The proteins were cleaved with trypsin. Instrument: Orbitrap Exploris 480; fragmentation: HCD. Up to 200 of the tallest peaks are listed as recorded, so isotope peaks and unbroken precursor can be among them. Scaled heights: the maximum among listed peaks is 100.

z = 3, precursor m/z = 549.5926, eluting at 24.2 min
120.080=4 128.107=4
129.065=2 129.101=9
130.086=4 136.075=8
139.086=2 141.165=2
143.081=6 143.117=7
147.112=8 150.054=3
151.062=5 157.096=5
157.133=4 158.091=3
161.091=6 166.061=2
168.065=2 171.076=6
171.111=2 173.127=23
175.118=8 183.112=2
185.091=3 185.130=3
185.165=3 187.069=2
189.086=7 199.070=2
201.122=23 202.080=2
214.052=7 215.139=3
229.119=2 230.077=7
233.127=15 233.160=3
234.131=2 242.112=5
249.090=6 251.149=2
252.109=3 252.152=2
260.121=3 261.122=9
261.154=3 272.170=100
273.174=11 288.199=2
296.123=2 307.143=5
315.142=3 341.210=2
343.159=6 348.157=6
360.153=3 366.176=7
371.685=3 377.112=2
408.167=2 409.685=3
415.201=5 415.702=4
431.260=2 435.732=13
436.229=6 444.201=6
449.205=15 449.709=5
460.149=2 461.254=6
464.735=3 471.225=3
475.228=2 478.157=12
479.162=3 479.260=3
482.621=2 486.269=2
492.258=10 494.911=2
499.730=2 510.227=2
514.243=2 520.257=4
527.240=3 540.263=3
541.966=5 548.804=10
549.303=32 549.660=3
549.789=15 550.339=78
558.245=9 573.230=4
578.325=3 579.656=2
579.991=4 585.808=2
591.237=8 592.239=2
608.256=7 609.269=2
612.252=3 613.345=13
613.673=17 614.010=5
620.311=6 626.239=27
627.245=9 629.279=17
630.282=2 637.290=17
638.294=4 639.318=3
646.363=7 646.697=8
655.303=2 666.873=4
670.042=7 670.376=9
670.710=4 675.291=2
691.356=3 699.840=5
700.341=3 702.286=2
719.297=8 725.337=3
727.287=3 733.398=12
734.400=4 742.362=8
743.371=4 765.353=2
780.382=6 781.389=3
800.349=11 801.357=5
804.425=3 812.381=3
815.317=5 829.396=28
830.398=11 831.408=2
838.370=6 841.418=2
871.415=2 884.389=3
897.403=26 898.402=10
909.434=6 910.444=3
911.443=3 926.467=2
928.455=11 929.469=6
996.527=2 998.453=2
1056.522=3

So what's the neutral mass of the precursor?
Computed: 1645.756 Da. Method: (m/z − 1.00728) × 3.

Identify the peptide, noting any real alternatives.
TM(+15.99)NDLQVSLANHC(+57.02)K
Certainty: 0.99
Close rivals: none

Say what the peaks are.
129.101 (y1-H2O); 130.086 (y1-NH3); 147.112 (y1); 185.091 (b2-CH4SO); 249.090 (b2); 307.143 (y2); 315.142 (y5^2); 343.159 (NDL internal); 371.685 (y6^2); 377.112 (M(+15.99)ND internal); 415.201 (y7^2); 415.702 (y7^2 M+1); 436.229 (LANH internal); 444.201 (y3); 460.149 (b4-H2O); 464.735 (y8^2); 478.157 (b4); 479.162 (b4 M+1); 520.257 (y9-NH3^2); 527.240 (b5-CH4SO); 558.245 (y4); 573.230 (b5-H2O); 591.237 (b5); 592.239 (b5 M+1); 612.252 (y5-NH3); 629.279 (y5); 630.282 (y5 M+1); 655.303 (b6-CH4SO); 699.840 (y12^2); 700.341 (y12^2 M+1); 719.297 (b6); 725.337 (y6-NH3); 742.362 (y6); 743.371 (y6 M+1); 800.349 (b7-H2O); 801.357 (b7-H2O M+1); 829.396 (y7); 830.398 (y7 M+1); 831.408 (y7 M+2); 928.455 (y8); 1056.522 (y9)

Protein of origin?
Translation initiation factor eIF2B subunit beta (eif-2bbeta, Q9XWD5), residues 49 to 62.

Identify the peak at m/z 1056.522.
The peak at m/z 1056.522 is assigned to y9, which represents the last 9 residues (QVSLANHCK), charge 1+.

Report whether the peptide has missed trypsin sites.
Missed cleavages: none.